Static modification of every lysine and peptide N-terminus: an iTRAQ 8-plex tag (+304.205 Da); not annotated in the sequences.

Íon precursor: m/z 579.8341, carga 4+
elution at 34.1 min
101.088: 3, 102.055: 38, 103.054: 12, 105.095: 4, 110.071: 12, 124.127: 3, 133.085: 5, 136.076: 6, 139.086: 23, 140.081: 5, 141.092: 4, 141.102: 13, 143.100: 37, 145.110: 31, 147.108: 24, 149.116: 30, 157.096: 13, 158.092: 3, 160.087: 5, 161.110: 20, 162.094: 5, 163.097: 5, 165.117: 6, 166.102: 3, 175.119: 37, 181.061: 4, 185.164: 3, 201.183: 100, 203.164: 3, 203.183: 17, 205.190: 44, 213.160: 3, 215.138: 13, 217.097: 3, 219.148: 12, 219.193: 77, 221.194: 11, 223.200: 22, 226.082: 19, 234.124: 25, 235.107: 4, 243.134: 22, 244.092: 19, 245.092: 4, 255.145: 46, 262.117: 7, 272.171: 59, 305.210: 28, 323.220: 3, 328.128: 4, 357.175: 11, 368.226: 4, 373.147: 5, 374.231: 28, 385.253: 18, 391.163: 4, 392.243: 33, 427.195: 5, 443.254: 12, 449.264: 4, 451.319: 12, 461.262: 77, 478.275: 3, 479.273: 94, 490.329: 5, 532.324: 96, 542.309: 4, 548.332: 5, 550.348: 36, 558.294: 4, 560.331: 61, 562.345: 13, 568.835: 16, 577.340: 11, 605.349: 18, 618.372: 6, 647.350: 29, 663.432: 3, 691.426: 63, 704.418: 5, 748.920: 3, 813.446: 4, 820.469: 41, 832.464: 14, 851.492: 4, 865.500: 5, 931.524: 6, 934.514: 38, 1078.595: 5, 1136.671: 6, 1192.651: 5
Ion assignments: 175.119 [y_1 +R], 272.171 [y_2 +P], 385.253 [y_3 +L], 532.324 [y_4 +F], 647.350 [y_5 +D], 1136.671 [y_7 +GK], 568.835 [y_7++], 618.372 [y_8++ +V], 748.920 [y_10++ +NF], 813.446 [y_11++ +E], 392.243 [b_1 +S], 479.273 [b_2 +S], 691.426 [b_4 +VL], 820.469 [b_5 +E], 934.514 [b_6 +N], 158.092 [y_1-NH3], 255.145 [y_2-NH3], 368.226 [y_3-NH3], 461.262 [b_2-H2O], 560.331 [b_3-H2O], 550.348 [a_3], 663.432 [a_4], 157.096 [internal-VG], 185.164 [internal-VL-CO], 213.160 [internal-VL], 215.138 [internal-LE-CO], 226.082 [internal-EN-H2O], 234.124 [internal-NF-CO], 243.134 [internal-LE], 244.092 [internal-EN], 262.117 [internal-NF], 357.175 [internal-LEN], 373.147 [internal-ENF-H2O], 391.163 [internal-ENF], 490.329 [internal-GK], 548.332 [internal-KD], 704.418 [internal-VGKD], 102.055 [immonium E], 305.210 [tag ion]
What it could be: {"SSVLENFVGKDFLPR": "near certain"}
Bond coverage: 12 of 14 | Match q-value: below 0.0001 | Measured neutral mass: 2315.307 Da | Residues whose order the peaks leave open: V3-L4, G9-K10

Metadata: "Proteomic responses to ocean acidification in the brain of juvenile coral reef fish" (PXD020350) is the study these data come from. Source species: Acanthochromis polyacanthus. Recorded for this sample: material: whole brain; time: juvenile, 5 weeks old; extract: protein, tryptic peptides, SCX fractionated; mixed channels: control and elevated CO2 (short-term, long-term, inter-generational) for sensitive and tolerant parental phenotypes. Cleaved with trypsin. For these measurements the instrument was Q Exactive HF.